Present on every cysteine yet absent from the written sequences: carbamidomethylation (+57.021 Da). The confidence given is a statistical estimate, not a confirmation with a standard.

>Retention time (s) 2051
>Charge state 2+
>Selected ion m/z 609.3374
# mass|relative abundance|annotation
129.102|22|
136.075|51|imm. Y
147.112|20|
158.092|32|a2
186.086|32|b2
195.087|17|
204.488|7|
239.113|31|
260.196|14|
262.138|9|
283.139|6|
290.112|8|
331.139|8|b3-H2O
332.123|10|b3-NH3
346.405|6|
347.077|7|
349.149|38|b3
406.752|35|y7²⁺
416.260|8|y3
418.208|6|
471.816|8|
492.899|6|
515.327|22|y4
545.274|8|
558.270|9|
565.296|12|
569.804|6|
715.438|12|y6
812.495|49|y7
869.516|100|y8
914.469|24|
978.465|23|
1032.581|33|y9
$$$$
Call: NAYGPTVVQLR
P(correct): 99%
Modifications: none
Molecular formula: C54H88N16O16
Bond coverage: 6 of 10
Order not fixed by the main ion series: N1-A2, T6-V7, Q9-R11

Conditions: Peptides were generated by digestion with trypsin. The fragmentation method was HCD, and the measurements were made on Orbitrap Fusion Lumos.